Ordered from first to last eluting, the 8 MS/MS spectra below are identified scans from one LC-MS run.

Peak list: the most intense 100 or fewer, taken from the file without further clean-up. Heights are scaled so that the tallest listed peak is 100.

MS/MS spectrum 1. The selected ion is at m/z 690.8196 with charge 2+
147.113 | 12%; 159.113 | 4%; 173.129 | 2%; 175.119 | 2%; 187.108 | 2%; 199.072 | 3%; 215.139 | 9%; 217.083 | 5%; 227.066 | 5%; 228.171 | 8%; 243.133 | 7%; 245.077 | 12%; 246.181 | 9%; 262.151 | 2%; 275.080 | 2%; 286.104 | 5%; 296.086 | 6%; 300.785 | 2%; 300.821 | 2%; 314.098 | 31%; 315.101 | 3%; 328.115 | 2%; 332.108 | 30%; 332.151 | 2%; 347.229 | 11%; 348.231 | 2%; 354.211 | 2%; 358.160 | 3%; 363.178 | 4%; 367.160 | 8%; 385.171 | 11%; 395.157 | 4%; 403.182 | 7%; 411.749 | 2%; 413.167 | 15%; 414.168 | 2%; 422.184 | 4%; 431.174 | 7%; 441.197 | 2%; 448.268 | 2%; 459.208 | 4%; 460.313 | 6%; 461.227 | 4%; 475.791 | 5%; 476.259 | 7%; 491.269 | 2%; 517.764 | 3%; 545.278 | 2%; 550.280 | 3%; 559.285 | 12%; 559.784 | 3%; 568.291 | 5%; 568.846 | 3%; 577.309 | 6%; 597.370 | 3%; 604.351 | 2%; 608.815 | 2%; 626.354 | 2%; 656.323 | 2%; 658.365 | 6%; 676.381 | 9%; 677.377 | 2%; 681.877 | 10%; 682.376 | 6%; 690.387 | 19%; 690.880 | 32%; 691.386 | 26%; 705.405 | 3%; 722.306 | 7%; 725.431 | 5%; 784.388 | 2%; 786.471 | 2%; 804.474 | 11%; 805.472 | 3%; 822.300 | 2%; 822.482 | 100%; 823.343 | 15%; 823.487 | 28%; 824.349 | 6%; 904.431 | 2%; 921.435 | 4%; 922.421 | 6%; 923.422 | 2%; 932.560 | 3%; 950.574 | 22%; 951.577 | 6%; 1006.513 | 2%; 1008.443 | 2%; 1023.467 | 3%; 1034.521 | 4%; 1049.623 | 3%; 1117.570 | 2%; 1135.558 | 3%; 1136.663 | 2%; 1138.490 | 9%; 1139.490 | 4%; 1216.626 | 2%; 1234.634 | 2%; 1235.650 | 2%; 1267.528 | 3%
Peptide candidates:
1. LEDTVTYHC[Carbamidomethyl]SR | 90%
Ion assignments: 823.343 is y6; 1138.490 is y9; 215.139 is a2; 243.133 is b2; 722.306 is y5; 922.421 is y7; 824.349 is y6 13C; 459.208 is b4; 422.184 is y3; 1139.490 is y9 13C; 1023.467 is y8; 358.160 is b3; 1267.528 is y10; 923.422 is y7 13C; 175.119 is y1; 441.197 is b4-18; 262.151 is y2
Looks chimeric with: EDSVKPGAHLTVK (2+), giving 147.113 is y1; 245.077 is b2; 246.181 is y2; 332.108 is b3; 347.229 is y3; 431.174 is b4; 460.313 is y4; 597.370 is y5; 656.323 is b6; 725.431 is y7; 784.388 is b8; 822.482 is y8; 950.574 is y9; 1034.521 is b10; 1234.634 is b12

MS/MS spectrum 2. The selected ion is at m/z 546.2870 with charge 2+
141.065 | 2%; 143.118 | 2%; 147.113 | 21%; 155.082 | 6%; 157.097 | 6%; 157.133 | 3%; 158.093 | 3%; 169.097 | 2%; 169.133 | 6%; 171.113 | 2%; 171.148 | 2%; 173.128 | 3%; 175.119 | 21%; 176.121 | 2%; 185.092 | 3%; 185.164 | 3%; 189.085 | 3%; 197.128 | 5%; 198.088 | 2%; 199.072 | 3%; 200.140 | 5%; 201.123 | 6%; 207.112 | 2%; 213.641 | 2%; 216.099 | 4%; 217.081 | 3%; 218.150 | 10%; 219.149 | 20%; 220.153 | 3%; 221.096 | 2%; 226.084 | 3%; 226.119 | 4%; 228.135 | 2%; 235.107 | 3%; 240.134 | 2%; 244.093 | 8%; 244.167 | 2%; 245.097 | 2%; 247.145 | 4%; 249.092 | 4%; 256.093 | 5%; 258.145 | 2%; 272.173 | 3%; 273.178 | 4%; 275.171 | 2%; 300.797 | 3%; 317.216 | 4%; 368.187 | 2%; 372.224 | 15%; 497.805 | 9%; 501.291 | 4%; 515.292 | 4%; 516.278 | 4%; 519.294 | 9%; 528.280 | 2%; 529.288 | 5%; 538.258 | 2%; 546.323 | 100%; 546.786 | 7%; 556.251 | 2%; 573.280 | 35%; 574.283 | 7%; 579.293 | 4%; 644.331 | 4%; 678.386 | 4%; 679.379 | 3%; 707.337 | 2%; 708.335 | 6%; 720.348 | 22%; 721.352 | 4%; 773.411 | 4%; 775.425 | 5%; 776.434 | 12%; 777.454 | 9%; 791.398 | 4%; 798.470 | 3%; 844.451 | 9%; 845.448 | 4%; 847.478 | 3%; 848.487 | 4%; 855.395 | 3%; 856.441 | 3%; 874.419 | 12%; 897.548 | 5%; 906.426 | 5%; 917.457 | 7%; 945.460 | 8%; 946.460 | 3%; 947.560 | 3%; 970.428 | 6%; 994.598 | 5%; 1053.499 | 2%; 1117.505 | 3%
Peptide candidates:
1. RVAMDFPGAK | 99%
Ion assignments: 573.280 is b5; 720.348 is b6; 147.113 is y1; 372.224 is y4; 874.419 is b8; 218.150 is y2; 519.294 is y5; 945.460 is b9; 917.457 is y9-18; 574.283 is b5 13C; 201.123 is y2-17; 200.140 is y2-18; 721.352 is b6 13C; 226.119 is int PGA; 946.460 is b9 13C; 556.251 is b5-17; 275.171 is y3; 258.145 is y3-17

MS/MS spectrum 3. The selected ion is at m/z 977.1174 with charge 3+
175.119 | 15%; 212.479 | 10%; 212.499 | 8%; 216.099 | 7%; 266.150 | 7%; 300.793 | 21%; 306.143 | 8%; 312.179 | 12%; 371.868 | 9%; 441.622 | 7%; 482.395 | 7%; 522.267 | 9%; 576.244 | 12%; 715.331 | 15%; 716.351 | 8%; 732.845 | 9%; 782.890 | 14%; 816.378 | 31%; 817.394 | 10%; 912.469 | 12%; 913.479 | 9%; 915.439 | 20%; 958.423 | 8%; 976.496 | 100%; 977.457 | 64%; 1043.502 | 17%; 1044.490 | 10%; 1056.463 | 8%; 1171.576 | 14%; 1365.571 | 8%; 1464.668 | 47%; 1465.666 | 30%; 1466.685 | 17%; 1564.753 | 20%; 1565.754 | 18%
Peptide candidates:
1. SGASGPENFQVGSM[Oxidation]PPAQQQVTSGQMHR | 90%
Ion assignments: 816.378 is y7; 915.439 is y8; 1564.753 is y14; 1565.754 is y14 13C; 1043.502 is y9; 175.119 is y1; 715.331 is y6; 1171.576 is y10; 782.890 is y14^2+; 312.179 is y2; 522.267 is y9^2+; 1365.571 is b14; 1056.463 is b11-18; 306.143 is y5-17^2+; 216.099 is b3; 266.150 is int PPA

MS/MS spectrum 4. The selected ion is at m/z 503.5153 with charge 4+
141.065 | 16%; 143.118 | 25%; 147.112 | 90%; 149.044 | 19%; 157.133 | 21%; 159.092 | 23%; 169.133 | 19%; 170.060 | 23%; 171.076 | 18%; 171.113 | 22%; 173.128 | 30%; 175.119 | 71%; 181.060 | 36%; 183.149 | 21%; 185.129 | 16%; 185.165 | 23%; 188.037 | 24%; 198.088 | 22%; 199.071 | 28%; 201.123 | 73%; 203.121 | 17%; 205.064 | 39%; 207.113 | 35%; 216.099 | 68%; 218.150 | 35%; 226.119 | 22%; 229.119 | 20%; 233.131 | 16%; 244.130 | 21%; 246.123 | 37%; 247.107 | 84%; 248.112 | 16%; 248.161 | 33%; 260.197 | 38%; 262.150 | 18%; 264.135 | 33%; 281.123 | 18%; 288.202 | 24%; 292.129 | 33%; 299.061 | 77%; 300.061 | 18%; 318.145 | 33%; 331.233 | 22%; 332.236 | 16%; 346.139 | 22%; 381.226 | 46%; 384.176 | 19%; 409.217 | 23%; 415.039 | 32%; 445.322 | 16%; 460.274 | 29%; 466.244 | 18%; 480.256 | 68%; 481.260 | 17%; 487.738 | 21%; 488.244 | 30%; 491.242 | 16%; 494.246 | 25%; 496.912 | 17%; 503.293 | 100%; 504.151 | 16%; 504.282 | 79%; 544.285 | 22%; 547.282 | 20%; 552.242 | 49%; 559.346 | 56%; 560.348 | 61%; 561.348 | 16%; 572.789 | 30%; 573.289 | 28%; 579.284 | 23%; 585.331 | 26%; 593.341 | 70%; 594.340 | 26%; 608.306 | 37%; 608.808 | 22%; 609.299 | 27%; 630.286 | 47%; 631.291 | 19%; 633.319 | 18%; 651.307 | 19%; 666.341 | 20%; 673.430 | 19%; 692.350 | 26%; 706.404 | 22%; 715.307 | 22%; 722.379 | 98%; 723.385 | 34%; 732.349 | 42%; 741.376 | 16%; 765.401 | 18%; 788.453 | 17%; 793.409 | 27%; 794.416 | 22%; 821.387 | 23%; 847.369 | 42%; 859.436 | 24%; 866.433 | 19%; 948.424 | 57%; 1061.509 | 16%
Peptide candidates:
1. LGM[Oxidation]IVDKIDTDKDGFVTK | 90%
Ion assignments: 147.112 is y1; 248.161 is y2; 318.145 is b3; 609.299 is b11^2+; 143.118 is a2; 171.113 is b2; 666.341 is y6; 633.319 is y17^3+; 741.376 is y13^2+
Looks chimeric with: QYAGLDHELAFSR (3+), giving 175.119 is y1; 262.150 is y2; 292.129 is b2; 409.217 is y3; 480.256 is y4; 593.341 is y5; 722.379 is y6; 859.436 is y7

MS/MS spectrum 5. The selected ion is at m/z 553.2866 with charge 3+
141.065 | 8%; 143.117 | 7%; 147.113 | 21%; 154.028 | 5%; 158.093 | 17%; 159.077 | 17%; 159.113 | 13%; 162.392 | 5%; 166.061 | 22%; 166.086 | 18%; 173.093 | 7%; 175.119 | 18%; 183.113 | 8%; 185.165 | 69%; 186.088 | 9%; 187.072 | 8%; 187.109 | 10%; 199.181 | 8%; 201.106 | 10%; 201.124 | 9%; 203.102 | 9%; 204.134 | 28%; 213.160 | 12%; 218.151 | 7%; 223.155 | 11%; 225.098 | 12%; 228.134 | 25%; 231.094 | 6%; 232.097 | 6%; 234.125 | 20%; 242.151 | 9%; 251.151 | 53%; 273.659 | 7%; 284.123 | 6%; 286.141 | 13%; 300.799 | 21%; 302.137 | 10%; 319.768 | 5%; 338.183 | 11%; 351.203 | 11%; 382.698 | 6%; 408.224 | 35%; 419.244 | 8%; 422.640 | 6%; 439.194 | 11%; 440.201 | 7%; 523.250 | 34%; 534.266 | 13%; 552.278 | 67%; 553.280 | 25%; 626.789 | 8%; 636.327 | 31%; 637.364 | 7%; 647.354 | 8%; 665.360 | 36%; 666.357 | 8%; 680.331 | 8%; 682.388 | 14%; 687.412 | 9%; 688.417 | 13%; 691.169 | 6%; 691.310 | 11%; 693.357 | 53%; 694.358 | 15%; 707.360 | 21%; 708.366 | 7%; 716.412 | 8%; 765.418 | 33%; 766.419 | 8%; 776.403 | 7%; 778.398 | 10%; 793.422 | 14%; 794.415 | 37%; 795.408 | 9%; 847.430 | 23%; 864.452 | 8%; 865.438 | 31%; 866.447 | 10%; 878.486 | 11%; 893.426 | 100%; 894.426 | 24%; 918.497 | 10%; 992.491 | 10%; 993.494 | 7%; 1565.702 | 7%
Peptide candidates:
1. IHSVDLQATGLDGFGK | 90%
Ion assignments: 693.357 is y7; 251.151 is b2; 794.415 is y8; 665.360 is b6; 408.224 is y4; 523.250 is y5; 865.438 is y9; 636.327 is y6; 204.134 is y2; 847.430 is b8-17; 147.113 is y1; 694.358 is y7 13C; 793.422 is b7; 286.141 is int GLD; 534.266 is b5-18; 351.203 is y3; 223.155 is a2; 439.194 is int HSVD; 338.183 is b3; 866.447 is y9 13C; 187.109 is y2-17; 302.137 is int SVD; 666.357 is b6 13C; 419.244 is b4-18; 647.354 is b6-18; 864.452 is b8; 637.364 is a6; 776.403 is b7-17; 284.123 is int SVD-18

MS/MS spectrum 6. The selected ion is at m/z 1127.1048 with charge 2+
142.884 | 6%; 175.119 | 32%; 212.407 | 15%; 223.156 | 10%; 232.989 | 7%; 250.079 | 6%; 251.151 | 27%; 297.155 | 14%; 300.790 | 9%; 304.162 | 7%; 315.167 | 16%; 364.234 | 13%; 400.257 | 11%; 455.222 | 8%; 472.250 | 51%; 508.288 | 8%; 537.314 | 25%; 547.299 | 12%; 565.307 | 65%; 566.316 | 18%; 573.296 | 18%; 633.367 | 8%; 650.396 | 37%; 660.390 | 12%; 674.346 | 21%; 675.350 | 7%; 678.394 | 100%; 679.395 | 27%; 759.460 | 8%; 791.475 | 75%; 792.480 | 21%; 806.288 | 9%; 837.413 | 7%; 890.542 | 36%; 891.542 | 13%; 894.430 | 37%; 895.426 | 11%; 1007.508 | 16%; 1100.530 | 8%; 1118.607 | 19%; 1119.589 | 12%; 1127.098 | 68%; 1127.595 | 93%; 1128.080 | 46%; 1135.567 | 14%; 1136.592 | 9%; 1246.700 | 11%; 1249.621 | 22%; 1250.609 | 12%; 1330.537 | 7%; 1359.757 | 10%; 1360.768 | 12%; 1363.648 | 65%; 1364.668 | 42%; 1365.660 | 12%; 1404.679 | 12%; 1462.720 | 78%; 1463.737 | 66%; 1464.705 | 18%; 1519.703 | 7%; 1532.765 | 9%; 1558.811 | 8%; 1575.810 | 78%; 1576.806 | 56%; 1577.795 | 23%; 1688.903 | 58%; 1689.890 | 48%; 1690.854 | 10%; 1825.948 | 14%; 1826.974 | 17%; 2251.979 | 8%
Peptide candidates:
1. IGGSIHLIVNNQLGYTTPAER | 99%
Ion assignments: 678.394 is b7; 1127.595 is precursor^2+ 13C; 1462.720 is y13; 1575.810 is y14; 791.475 is b8; 1127.098 is precursor^2+; 565.307 is b6; 1363.648 is y12; 1688.903 is y15; 1576.806 is y14 13C; 472.250 is y4; 650.396 is a7; 894.430 is y8; 890.542 is b9; 175.119 is y1; 679.395 is b7 13C; 251.151 is int IH; 537.314 is a6; 1249.621 is y11; 674.346 is y6; 792.480 is b8 13C; 1118.607 is precursor-17^2+; 573.296 is y5; 315.167 is b4; 1007.508 is y9; 1825.948 is y16; 1135.567 is y10; 297.155 is b4-18; 891.542 is b9 13C; 364.234 is int IHL; 660.390 is b7-18; 1360.768 is b13 13C; 547.299 is b6-18; 895.426 is y8 13C; 1246.700 is b12; 223.156 is int IH-28; 1359.757 is b13; 1558.811 is y14-17; 455.222 is y4-17; 675.350 is y6 13C; 837.413 is y7; 304.162 is y2

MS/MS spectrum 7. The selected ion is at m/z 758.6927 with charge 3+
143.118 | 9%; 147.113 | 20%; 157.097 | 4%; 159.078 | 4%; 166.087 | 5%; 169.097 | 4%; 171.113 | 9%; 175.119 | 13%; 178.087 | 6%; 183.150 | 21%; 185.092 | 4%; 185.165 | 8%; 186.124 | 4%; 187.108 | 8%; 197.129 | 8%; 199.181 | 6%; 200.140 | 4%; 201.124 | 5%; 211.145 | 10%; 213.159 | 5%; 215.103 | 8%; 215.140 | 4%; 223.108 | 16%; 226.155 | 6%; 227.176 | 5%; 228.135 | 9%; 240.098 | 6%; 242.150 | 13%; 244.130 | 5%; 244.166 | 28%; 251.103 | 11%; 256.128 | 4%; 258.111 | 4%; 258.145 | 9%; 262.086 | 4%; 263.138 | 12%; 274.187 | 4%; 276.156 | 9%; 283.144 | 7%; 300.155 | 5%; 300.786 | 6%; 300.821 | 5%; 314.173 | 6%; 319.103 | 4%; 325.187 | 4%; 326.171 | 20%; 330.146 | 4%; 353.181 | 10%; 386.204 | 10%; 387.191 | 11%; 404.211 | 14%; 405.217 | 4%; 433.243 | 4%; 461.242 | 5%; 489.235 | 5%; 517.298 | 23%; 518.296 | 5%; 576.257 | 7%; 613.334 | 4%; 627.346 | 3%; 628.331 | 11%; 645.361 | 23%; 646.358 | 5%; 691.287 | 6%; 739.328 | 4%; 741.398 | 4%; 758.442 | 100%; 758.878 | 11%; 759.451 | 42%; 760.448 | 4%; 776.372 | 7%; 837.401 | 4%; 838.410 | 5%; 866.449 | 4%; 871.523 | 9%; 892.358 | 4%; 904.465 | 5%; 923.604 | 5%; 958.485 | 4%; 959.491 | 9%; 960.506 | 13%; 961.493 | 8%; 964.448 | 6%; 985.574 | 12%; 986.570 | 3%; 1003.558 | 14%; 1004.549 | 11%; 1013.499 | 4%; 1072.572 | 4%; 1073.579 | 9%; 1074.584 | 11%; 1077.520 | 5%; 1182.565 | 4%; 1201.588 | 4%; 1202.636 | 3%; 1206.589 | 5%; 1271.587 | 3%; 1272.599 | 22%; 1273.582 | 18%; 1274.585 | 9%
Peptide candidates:
1. YSPIDYSDGSGM[Oxidation]NLLQIQEK | 99%
Ion assignments: 517.298 is y4; 645.361 is y5; 326.171 is int PID; 147.113 is y1; 223.108 is a2; 404.211 is y3; 985.574 is y8; 251.103 is b2; 387.191 is y3-17; 628.331 is y5-17; 386.204 is y3-18; 871.523 is y7; 258.145 is y2-18; 276.156 is y2; 576.257 is b5; 314.173 is y5-18^2+; 461.242 is b4; 489.235 is int PIDY; 518.296 is y4 13C; 330.146 is b3-18; 433.243 is a4; 405.217 is y3 13C; 739.328 is b6; 986.570 is y8 13C; 627.346 is y5-18

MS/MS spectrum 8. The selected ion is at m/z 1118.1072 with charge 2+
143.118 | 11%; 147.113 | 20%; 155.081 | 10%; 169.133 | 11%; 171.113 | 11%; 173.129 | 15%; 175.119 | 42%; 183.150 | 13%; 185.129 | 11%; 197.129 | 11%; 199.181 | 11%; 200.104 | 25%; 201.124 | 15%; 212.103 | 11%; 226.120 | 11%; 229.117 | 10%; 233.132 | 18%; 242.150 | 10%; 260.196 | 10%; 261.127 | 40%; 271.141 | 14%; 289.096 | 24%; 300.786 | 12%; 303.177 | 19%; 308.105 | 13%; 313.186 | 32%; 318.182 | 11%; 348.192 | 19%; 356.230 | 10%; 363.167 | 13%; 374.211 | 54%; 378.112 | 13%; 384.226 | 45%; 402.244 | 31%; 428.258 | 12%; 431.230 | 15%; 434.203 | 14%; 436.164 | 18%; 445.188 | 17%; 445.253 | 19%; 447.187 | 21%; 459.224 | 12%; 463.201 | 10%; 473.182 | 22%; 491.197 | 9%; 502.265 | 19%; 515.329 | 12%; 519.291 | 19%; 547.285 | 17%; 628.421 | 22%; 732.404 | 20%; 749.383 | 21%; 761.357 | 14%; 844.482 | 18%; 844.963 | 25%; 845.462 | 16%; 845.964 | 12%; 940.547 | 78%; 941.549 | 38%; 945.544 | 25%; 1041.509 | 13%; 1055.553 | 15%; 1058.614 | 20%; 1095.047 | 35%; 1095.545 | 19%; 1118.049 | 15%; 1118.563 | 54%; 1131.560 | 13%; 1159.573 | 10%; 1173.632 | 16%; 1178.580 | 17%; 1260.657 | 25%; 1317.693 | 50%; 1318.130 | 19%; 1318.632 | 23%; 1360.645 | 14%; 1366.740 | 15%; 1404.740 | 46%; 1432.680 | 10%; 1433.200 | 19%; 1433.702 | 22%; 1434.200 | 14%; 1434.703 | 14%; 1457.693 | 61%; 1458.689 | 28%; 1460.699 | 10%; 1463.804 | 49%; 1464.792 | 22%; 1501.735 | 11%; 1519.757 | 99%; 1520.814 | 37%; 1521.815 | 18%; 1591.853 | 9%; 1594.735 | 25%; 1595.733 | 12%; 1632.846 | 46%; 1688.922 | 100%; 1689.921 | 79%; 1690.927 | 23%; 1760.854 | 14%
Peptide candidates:
1. LAQAYPAGPPTLDPINDLQLK | 99%
Ion assignments: 1688.922 is y16; 1689.921 is y16 13C; 940.547 is y8; 1463.804 is y13; 384.226 is b4; 941.549 is y8 13C; 1520.814 is y14; 313.186 is b3; 844.963 is y16^2+; 1690.927 is y16 13C2; 732.404 is y13^2+; 147.113 is y1; 519.291 is a5; 1521.815 is y14 13C; 547.285 is b5; 845.462 is y16^2+ 13C; 1055.553 is y9; 1366.740 is y12; 271.141 is int AQA; 434.203 is int AQAY; 363.167 is int QAY; 845.964 is y16^2+ 13C2; 226.120 is int PAG; 185.129 is b2; 260.196 is y2; 356.230 is a4; 1591.853 is y15

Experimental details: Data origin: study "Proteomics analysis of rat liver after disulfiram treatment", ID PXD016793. The analysed material came from Rattus norvegicus. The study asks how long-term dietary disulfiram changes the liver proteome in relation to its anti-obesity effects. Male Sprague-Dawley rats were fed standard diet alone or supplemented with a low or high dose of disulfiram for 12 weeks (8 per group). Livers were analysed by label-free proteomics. Liver homogenized in sodium deoxycholate buffer, reduced/alkylated (TCEP, chloroacetamide), trypsin digested, SDB-RPS StageTip cleanup; nanoLC C18 120 min gradient, Q Exactive HF-X DDA top20 HCD positive mode; MaxQuant LFQ. Enzyme used for proteolysis: trypsin. Fragmented using HCD.